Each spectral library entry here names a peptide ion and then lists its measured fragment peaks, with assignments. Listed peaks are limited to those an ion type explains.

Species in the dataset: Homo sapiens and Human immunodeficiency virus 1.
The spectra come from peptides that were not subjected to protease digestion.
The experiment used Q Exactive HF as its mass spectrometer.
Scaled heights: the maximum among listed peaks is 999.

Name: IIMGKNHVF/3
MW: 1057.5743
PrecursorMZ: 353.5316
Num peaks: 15
72.081 181 Imm-V
84.081 78 Imm-K-NH3
86.096 999 Imm-L/I
104.053 73 Imm-M
110.071 75 Imm-H
120.081 98 Imm-F
166.086 47 y1
199.181 129 a2
227.176 20 b2
265.155 18 y2
351.178 16 int. NHV
402.213 46 y3
437.226 19 int. GKNH
701.372 22 y6
832.413 25 y7
Probability: 0.98

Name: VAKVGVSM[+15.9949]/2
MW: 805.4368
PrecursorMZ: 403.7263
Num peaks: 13
72.081 999 Imm-V
84.081 238 Imm-K-NH3
102.055 26 y1-CH4SO
143.118 230 a2
171.113 207 b2
189.087 51 y2-CH4SO
235.075 44 y2-H2O
253.085 168 y2
384.261 45 int. KVGV
398.276 30 b4
455.296 37 b5
636.337 101 y6
707.375 102 y7
Probability: 0.99

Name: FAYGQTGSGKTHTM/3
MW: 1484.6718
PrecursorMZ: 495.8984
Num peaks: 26
110.071 135 Imm-H
120.081 999 Imm-F
136.076 381 Imm-Y
150.059 24 y1
191.118 423 a2
207.113 60 int. AY-CO
219.113 190 b2
221.092 36 int. YG
235.108 37 int. AY
251.106 70 y2
349.151 56 int. YGQ
388.165 27 y3
489.213 25 y4
515.243 31 y10-H2O++
674.328 44 y6
761.361 49 y7
800.372 58 y8-H2O
818.382 164 y8
901.420 76 y9-H2O
919.430 215 y9
1086.495 136 y11-H2O
1104.510 153 y11
1249.562 176 y12-H2O
1267.573 201 y12
1320.600 51 y13-H2O
1338.610 64 y13
Probability: 0.99